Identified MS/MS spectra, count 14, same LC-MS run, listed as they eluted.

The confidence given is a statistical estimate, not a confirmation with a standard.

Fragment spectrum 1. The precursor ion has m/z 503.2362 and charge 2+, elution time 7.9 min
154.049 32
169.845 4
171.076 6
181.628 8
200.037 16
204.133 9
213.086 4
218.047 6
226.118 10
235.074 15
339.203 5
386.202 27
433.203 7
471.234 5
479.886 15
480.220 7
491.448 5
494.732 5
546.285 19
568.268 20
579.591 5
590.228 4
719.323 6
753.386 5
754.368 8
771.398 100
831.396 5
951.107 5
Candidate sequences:
  SM[Oxidation]PQLNDGK (almost certain)
Modifications: oxidation on M2
Matched intensity: 65%
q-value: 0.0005
Species: Saccharomyces cerevisiae
Interpreted peaks:
154.049 32 n/a
169.845 4 n/a
171.076 6 b2-CH4SO
181.628 8 n/a
200.037 16 n/a
204.133 9 y2
213.086 4 n/a
218.047 6 n/a
226.118 10 int PQ
235.074 15 b2
339.203 5 int PQL
386.202 27 y7++
433.203 7 y4
471.234 5 p-CH4SO++
479.886 15 n/a
480.220 7 n/a
491.448 5 n/a
494.732 5 n/a
546.285 19 y5
568.268 20 int PQLND
579.591 5 n/a
590.228 4 n/a
719.323 6 n/a
753.386 5 y7-H2O
754.368 8 y7-NH3
771.398 100 y7
831.396 5 n/a
951.107 5 n/a

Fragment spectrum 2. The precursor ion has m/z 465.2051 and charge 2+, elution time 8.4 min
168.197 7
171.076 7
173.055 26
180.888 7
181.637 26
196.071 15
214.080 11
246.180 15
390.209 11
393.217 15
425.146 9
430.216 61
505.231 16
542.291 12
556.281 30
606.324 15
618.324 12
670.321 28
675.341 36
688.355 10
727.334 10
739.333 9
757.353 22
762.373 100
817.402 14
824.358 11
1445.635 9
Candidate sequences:
  DGSNYM[Oxidation]VK (almost certain)
Modifications: oxidation on M6
Matched intensity: 31%
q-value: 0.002
Species: Saccharomyces cerevisiae
Interpreted peaks:
168.197 7 n/a
171.076 7 n/a
173.055 26 b2
180.888 7 n/a
181.637 26 n/a
196.071 15 n/a
214.080 11 n/a
246.180 15 y2
390.209 11 n/a
393.217 15 y3
425.146 9 int NYM[Oxidation]
430.216 61 n/a
505.231 16 n/a
542.291 12 n/a
556.281 30 y4
606.324 15 y5-CH4SO
618.324 12 n/a
670.321 28 y5
675.341 36 n/a
688.355 10 n/a
727.334 10 n/a
739.333 9 y6-H2O
757.353 22 y6
762.373 100 n/a
817.402 14 n/a
824.358 11 n/a
1445.635 9 n/a

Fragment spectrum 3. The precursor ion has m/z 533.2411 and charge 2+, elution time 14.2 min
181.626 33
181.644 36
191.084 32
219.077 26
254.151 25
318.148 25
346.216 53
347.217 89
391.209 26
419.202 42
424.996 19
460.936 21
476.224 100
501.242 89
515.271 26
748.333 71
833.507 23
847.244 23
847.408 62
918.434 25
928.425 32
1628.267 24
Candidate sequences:
  M[Oxidation]AVDEDLEK (highly likely)
Modifications: oxidation on M1
Matched intensity: 39%
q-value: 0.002
Species: Saccharomyces cerevisiae
Interpreted peaks:
181.626 33 n/a
181.644 36 n/a
191.084 32 a2
219.077 26 b2
254.151 25 b3-CH4SO
318.148 25 b3
346.216 53 n/a
347.217 89 n/a
391.209 26 n/a
419.202 42 n/a
424.996 19 n/a
460.936 21 n/a
476.224 100 n/a
501.242 89 p-CH4SO++
515.271 26 n/a
748.333 71 y6
833.507 23 n/a
847.244 23 n/a
847.408 62 y7
918.434 25 y8
928.425 32 n/a
1628.267 24 n/a

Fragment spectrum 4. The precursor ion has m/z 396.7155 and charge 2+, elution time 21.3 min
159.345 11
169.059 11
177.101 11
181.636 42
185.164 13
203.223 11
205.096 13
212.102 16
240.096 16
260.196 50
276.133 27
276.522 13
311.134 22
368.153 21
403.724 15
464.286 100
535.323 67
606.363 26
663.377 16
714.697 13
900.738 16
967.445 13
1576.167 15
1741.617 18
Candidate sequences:
  EGAAGFLK (almost certain)
Modifications: none
Matched intensity: 66%
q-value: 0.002
Species: Saccharomyces cerevisiae
Interpreted peaks:
159.345 11 n/a
169.059 11 b2-H2O
177.101 11 int GF-CO
181.636 42 n/a
185.164 13 n/a
203.223 11 n/a
205.096 13 int GF
212.102 16 n/a
240.096 16 b3-H2O
260.196 50 y2
276.133 27 int AGF
276.522 13 n/a
311.134 22 b4-H2O
368.153 21 b5-H2O
403.724 15 n/a
464.286 100 y4
535.323 67 y5
606.363 26 y6
663.377 16 y7
714.697 13 n/a
900.738 16 n/a
967.445 13 n/a
1576.167 15 n/a
1741.617 18 n/a

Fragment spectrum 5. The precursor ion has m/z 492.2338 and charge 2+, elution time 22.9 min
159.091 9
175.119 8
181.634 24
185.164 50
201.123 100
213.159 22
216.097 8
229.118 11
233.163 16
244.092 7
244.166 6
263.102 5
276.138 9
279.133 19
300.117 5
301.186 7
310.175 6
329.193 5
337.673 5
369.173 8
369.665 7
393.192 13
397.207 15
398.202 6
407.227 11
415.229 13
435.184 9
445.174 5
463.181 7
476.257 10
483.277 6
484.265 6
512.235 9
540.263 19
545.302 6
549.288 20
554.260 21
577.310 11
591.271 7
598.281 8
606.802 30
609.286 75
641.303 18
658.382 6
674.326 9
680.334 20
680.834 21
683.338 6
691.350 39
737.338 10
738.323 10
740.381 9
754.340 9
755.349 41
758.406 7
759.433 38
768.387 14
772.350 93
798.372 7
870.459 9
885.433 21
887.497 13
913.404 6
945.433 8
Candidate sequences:
  DINTFAM[Oxidation]R (almost certain)
Modifications: oxidation on M7
Matched intensity: 30%
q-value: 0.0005
Species: Saccharomyces cerevisiae
Interpreted peaks:
159.091 9 n/a
175.119 8 y1
181.634 24 n/a
185.164 50 n/a
201.123 100 a2
213.159 22 n/a
216.097 8 n/a
229.118 11 b2
233.163 16 n/a
244.092 7 n/a
244.166 6 n/a
263.102 5 n/a
276.138 9 n/a
279.133 19 n/a
300.117 5 n/a
301.186 7 n/a
310.175 6 n/a
329.193 5 y3-CH4SO
337.673 5 n/a
369.173 8 y6-H2O++
369.665 7 y6-NH3++
393.192 13 y3
397.207 15 n/a
398.202 6 n/a
407.227 11 n/a
415.229 13 n/a
435.184 9 n/a
445.174 5 n/a
463.181 7 n/a
476.257 10 y4-CH4SO
483.277 6 n/a
484.265 6 n/a
512.235 9 n/a
540.263 19 y4
545.302 6 n/a
549.288 20 n/a
554.260 21 n/a
577.310 11 y5-CH4SO
591.271 7 b5
598.281 8 n/a
606.802 30 n/a
609.286 75 n/a
641.303 18 y5
658.382 6 n/a
674.326 9 n/a
680.334 20 n/a
680.834 21 n/a
683.338 6 n/a
691.350 39 y6-CH4SO
737.338 10 y6-H2O
738.323 10 y6-NH3
740.381 9 n/a
754.340 9 n/a
755.349 41 y6
758.406 7 n/a
759.433 38 n/a
768.387 14 n/a
772.350 93 n/a
798.372 7 n/a
870.459 9 n/a
885.433 21 n/a
887.497 13 n/a
913.404 6 n/a
945.433 8 n/a

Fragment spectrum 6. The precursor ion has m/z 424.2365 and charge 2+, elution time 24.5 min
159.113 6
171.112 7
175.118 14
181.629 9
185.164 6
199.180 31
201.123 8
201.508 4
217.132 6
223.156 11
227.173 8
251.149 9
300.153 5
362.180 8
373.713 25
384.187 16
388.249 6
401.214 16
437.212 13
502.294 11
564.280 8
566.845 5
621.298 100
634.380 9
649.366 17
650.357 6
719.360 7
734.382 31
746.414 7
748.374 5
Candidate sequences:
  LLGYPER (almost certain)
Modifications: none
Matched intensity: 56%
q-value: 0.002
Species: Saccharomyces cerevisiae
Interpreted peaks:
159.113 6 n/a
171.112 7 int LG
175.118 14 y1
181.629 9 n/a
185.164 6 n/a
199.180 31 a2
201.123 8 n/a
201.508 4 n/a
217.132 6 n/a
223.156 11 n/a
227.173 8 b2
251.149 9 n/a
300.153 5 n/a
362.180 8 n/a
373.713 25 n/a
384.187 16 y3-NH3
388.249 6 n/a
401.214 16 y3
437.212 13 n/a
502.294 11 n/a
564.280 8 y4
566.845 5 n/a
621.298 100 y5
634.380 9 n/a
649.366 17 n/a
650.357 6 n/a
719.360 7 n/a
734.382 31 y6
746.414 7 n/a
748.374 5 n/a

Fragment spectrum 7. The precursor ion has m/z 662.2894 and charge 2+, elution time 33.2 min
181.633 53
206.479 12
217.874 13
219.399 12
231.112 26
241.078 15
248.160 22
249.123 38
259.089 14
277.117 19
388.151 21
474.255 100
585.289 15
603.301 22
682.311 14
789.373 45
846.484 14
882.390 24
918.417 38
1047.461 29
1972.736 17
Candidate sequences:
  EFEEWEPETK (almost certain)
Modifications: none
Matched intensity: 62%
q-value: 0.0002
Species: Saccharomyces cerevisiae
Interpreted peaks:
181.633 53 n/a
206.479 12 n/a
217.874 13 n/a
219.399 12 n/a
231.112 26 n/a
241.078 15 n/a
248.160 22 y2
249.123 38 a2
259.089 14 n/a
277.117 19 b2
388.151 21 b3-H2O
474.255 100 y4
585.289 15 y5-H2O
603.301 22 y5
682.311 14 n/a
789.373 45 y6
846.484 14 n/a
882.390 24 n/a
918.417 38 y7
1047.461 29 y8
1972.736 17 n/a

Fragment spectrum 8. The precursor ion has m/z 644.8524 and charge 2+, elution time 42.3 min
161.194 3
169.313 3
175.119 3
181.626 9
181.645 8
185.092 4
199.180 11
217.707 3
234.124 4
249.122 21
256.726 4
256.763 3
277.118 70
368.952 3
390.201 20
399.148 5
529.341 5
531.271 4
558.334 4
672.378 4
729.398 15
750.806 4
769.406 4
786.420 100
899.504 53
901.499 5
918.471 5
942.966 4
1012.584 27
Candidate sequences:
  FEIIGGNNGVIR (almost certain)
Modifications: none
Matched intensity: 78%
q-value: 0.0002
Species: Saccharomyces cerevisiae
Interpreted peaks:
161.194 3 n/a
169.313 3 n/a
175.119 3 y1
181.626 9 n/a
181.645 8 n/a
185.092 4 n/a
199.180 11 n/a
217.707 3 n/a
234.124 4 n/a
249.122 21 a2
256.726 4 n/a
256.763 3 n/a
277.118 70 b2
368.952 3 n/a
390.201 20 b3
399.148 5 n/a
529.341 5 n/a
531.271 4 n/a
558.334 4 y5
672.378 4 y6
729.398 15 y7
750.806 4 n/a
769.406 4 n/a
786.420 100 y8
899.504 53 y9
901.499 5 n/a
918.471 5 n/a
942.966 4 n/a
1012.584 27 y10

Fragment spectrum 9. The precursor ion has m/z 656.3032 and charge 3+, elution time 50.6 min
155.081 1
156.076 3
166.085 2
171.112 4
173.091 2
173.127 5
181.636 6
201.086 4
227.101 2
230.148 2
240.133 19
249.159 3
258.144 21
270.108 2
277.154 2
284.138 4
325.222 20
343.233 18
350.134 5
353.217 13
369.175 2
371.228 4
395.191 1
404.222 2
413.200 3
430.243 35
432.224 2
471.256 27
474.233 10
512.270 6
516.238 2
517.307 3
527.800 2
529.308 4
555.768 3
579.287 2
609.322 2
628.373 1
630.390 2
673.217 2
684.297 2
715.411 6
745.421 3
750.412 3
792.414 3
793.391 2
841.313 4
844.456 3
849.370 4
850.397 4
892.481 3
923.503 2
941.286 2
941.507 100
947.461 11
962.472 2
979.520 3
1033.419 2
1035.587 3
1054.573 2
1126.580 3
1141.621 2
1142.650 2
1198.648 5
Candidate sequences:
  GHSEM[Oxidation]DPAFSFDILTQR (highly likely)
Modifications: oxidation on M5
Matched intensity: 6%
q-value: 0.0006
Species: Saccharomyces cerevisiae
Interpreted peaks:
155.081 1 n/a
156.076 3 n/a
166.085 2 n/a
171.112 4 n/a
173.091 2 n/a
173.127 5 n/a
181.636 6 n/a
201.086 4 n/a
227.101 2 n/a
230.148 2 n/a
240.133 19 n/a
249.159 3 n/a
258.144 21 n/a
270.108 2 n/a
277.154 2 n/a
284.138 4 n/a
325.222 20 n/a
343.233 18 n/a
350.134 5 n/a
353.217 13 n/a
369.175 2 n/a
371.228 4 n/a
395.191 1 n/a
404.222 2 y3
413.200 3 n/a
430.243 35 n/a
432.224 2 n/a
471.256 27 n/a
474.233 10 n/a
512.270 6 n/a
516.238 2 n/a
517.307 3 y4
527.800 2 n/a
529.308 4 n/a
555.768 3 n/a
579.287 2 n/a
609.322 2 n/a
628.373 1 n/a
630.390 2 y5
673.217 2 b6
684.297 2 n/a
715.411 6 n/a
745.421 3 y6
750.412 3 n/a
792.414 3 n/a
793.391 2 n/a
841.313 4 b8
844.456 3 n/a
849.370 4 n/a
850.397 4 n/a
892.481 3 y7
923.503 2 n/a
941.286 2 n/a
941.507 100 n/a
947.461 11 n/a
962.472 2 n/a
979.520 3 y8
1033.419 2 n/a
1035.587 3 n/a
1054.573 2 n/a
1126.580 3 y9
1141.621 2 n/a
1142.650 2 n/a
1198.648 5 n/a

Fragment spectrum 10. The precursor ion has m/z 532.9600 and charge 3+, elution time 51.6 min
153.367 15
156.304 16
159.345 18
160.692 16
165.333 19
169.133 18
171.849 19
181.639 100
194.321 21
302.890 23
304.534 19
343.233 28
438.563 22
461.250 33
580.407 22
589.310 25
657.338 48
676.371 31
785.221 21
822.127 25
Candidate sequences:
  GILHYSLHWFPVK (highly likely)
Modifications: none
Matched intensity: 30%
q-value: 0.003
Species: Saccharomyces cerevisiae
Interpreted peaks:
153.367 15 n/a
156.304 16 n/a
159.345 18 n/a
160.692 16 n/a
165.333 19 n/a
169.133 18 n/a
171.849 19 n/a
181.639 100 n/a
194.321 21 n/a
302.890 23 n/a
304.534 19 n/a
343.233 28 y3
438.563 22 y10+++
461.250 33 b8++
580.407 22 n/a
589.310 25 n/a
657.338 48 y10++
676.371 31 y5
785.221 21 n/a
822.127 25 n/a

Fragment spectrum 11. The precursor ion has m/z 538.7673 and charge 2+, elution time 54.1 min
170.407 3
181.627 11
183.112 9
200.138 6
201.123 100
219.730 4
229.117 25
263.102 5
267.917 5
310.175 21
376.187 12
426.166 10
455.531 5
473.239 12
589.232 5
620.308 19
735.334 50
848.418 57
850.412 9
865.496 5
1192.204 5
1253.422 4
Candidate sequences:
  DLIDFYYK (almost certain)
Modifications: none
Matched intensity: 83%
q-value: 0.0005
Species: Saccharomyces cerevisiae
Interpreted peaks:
170.407 3 n/a
181.627 11 n/a
183.112 9 n/a
200.138 6 n/a
201.123 100 a2
219.730 4 n/a
229.117 25 b2
263.102 5 int DF
267.917 5 n/a
310.175 21 y2
376.187 12 int IDF
426.166 10 int DFY
455.531 5 n/a
473.239 12 y3
589.232 5 int DFYY
620.308 19 y4
735.334 50 y5
848.418 57 y6
850.412 9 n/a
865.496 5 n/a
1192.204 5 n/a
1253.422 4 n/a

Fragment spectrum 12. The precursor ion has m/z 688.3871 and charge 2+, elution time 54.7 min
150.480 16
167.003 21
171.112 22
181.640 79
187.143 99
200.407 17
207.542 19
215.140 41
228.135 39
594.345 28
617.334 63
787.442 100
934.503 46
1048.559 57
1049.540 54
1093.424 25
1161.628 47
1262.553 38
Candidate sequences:
  TILNFVAGINASR (highly likely)
Modifications: none
Matched intensity: 63%
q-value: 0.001
Species: Saccharomyces cerevisiae
Interpreted peaks:
150.480 16 n/a
167.003 21 n/a
171.112 22 int VA
181.640 79 n/a
187.143 99 a2
200.407 17 n/a
207.542 19 n/a
215.140 41 b2
228.135 39 int LN
594.345 28 n/a
617.334 63 y6
787.442 100 y8
934.503 46 y9
1048.559 57 y10
1049.540 54 n/a
1093.424 25 n/a
1161.628 47 y11
1262.553 38 n/a

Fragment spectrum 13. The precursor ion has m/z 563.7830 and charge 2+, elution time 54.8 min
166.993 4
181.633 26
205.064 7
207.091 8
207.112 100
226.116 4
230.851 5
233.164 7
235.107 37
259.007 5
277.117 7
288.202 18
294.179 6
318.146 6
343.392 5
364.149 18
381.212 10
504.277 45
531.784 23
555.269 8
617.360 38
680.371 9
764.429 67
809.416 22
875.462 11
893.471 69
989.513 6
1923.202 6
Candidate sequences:
  M[Oxidation]GLEWLSFK (highly likely)
Modifications: oxidation on M1
Matched intensity: 16%
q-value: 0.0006
Species: Saccharomyces cerevisiae
Interpreted peaks:
166.993 4 n/a
181.633 26 n/a
205.064 7 b2
207.091 8 n/a
207.112 100 n/a
226.116 4 n/a
230.851 5 n/a
233.164 7 n/a
235.107 37 n/a
259.007 5 n/a
277.117 7 n/a
288.202 18 n/a
294.179 6 y2
318.146 6 b3
343.392 5 n/a
364.149 18 n/a
381.212 10 y3
504.277 45 n/a
531.784 23 p-CH4SO++
555.269 8 p-NH3++
617.360 38 n/a
680.371 9 y5
764.429 67 n/a
809.416 22 y6
875.462 11 n/a
893.471 69 n/a
989.513 6 n/a
1923.202 6 n/a
Probable second peptide in the scan: SFEFLSELR/2 at m/z 564.29, with b2 235.107, y2 288.202, b3 364.149, y4 504.277, y5 617.360, y6 764.429, y7 893.471

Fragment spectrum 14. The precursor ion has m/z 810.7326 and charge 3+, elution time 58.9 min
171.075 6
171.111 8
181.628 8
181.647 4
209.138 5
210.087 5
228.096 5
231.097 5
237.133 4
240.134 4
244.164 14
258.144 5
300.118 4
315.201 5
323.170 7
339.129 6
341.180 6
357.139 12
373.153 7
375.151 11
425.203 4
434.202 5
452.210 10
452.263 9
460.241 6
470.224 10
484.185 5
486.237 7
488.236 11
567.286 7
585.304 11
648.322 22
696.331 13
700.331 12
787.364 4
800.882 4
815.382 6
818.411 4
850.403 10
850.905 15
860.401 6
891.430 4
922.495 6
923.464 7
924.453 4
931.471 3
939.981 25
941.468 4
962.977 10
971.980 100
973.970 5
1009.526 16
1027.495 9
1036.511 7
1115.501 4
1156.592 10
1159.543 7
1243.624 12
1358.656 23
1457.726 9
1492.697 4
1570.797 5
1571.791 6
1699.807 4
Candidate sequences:
  IGSTEPGAM[Oxidation]LVDSFSLLEDHAPK (almost certain)
Modifications: oxidation on M9
Matched intensity: 68%
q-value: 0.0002
Species: Saccharomyces cerevisiae
Interpreted peaks:
171.075 6 n/a
171.111 8 b2
181.628 8 n/a
181.647 4 n/a
209.138 5 n/a
210.087 5 n/a
228.096 5 n/a
231.097 5 int TE
237.133 4 n/a
240.134 4 b3-H2O
244.164 14 y2
258.144 5 b3
300.118 4 n/a
315.201 5 y3
323.170 7 n/a
339.129 6 n/a
341.180 6 b4-H2O
357.139 12 n/a
373.153 7 int PGAM[Oxidation]
375.151 11 int GSTE
425.203 4 n/a
434.202 5 n/a
452.210 10 n/a
452.263 9 y4
460.241 6 a5
470.224 10 b5-H2O
484.185 5 n/a
486.237 7 int PGAM[Oxidation]L
488.236 11 b5
567.286 7 y5
585.304 11 int PGAM[Oxidation]LV
648.322 22 n/a
696.331 13 y6
700.331 12 n/a
787.364 4 n/a
800.882 4 n/a
815.382 6 n/a
818.411 4 n/a
850.403 10 n/a
850.905 15 y15-NH3++
860.401 6 n/a
891.430 4 n/a
922.495 6 y8
923.464 7 y17++
924.453 4 n/a
931.471 3 n/a
939.981 25 y18-CH4SO++
941.468 4 n/a
962.977 10 y18-H2O++
971.980 100 y18++
973.970 5 n/a
1009.526 16 y9
1027.495 9 y19-H2O++
1036.511 7 y19++
1115.501 4 n/a
1156.592 10 y10
1159.543 7 n/a
1243.624 12 y11
1358.656 23 y12
1457.726 9 y13
1492.697 4 n/a
1570.797 5 y14
1571.791 6 y14 isotope
1699.807 4 y15-H2O

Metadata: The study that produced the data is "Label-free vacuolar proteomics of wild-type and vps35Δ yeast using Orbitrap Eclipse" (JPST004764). Biological source: Saccharomyces cerevisiae. Vacuole isolation from stationary-phase cells; digestion with the Preomics iST kit; label-free DDA on an Orbitrap Eclipse with FAIMS (-45/-65 V); Proteome Discoverer search against UniProt yeast, 1% FDR. The sample: strain: BY4741; material: isolated vacuoles; genotype: wild type; time: stationary phase. Digestion: trypsin. How were the spectra acquired? On Orbitrap Eclipse, using HCD.